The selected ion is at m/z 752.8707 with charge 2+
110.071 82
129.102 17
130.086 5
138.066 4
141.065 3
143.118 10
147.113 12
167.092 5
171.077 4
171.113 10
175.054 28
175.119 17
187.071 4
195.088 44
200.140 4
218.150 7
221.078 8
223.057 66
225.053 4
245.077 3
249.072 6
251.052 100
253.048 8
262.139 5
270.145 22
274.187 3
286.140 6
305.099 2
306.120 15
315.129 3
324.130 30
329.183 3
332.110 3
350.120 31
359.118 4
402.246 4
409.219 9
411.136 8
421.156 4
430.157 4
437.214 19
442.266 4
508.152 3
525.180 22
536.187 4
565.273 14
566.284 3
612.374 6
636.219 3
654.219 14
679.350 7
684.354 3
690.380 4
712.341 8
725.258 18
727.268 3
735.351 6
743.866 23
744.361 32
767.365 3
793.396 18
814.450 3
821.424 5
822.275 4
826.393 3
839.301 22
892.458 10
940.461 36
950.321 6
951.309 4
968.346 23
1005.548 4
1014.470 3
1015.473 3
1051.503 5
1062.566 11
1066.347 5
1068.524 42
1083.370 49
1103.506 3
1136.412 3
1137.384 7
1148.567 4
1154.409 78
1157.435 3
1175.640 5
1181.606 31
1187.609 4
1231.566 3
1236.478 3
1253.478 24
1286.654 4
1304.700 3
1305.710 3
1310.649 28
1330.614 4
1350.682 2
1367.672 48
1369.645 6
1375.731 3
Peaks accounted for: 110.071 [imm H], 1367.672 [y11], 195.088 [b2], 1068.524 [y8], 940.461 [y7], 744.361 [prec-NH3(2+)], 1181.606 [y9], 324.130 [b3], 1310.649 [y10], 743.866 [prec-H2O(2+)], 437.214 [b4], 793.396 [y6], 175.119 [y1], 306.120 [b3-H2O], 565.273 [b5], 409.219 [a4], 712.341 [b6], 679.350 [y5], 1051.503 [y8-NH3], 167.092 [a2], 402.246 [y3], 1330.614 [b11], 274.187 [y2], 826.393 [b7]
Match: HGEIQFNNYQVR [99%]
Modifications: none
Formula: C66H97N21O20
Theoretical neutral mass: 1503.7219 Da
Intensity explained: 40%
Stretches of unproven order: N8-Y9
Likely also present: TC(+45.99)VADENAENC(+45.99)DK (2+), giving 147.113 [y1], 251.052 [b2], 262.139 [y2], 350.120 [b3], 411.136 [y3], 421.156 [b4], 525.180 [y4], 536.187 [b5], 654.219 [y5], 725.258 [y6], 839.301 [y7], 968.346 [y8], 1083.370 [y9], 1154.409 [y10], 1253.478 [y11]

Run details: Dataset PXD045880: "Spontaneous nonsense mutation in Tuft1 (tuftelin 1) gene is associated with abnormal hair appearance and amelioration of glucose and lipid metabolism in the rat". The specimen is from Rattus norvegicus. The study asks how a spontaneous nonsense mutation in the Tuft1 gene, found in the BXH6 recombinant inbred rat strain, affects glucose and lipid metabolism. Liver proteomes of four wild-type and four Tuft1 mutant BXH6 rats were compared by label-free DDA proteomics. Protease for the digest: trypsin. The peptide ions were fragmented by HCD; the mass spectrometer was Orbitrap Exploris 480.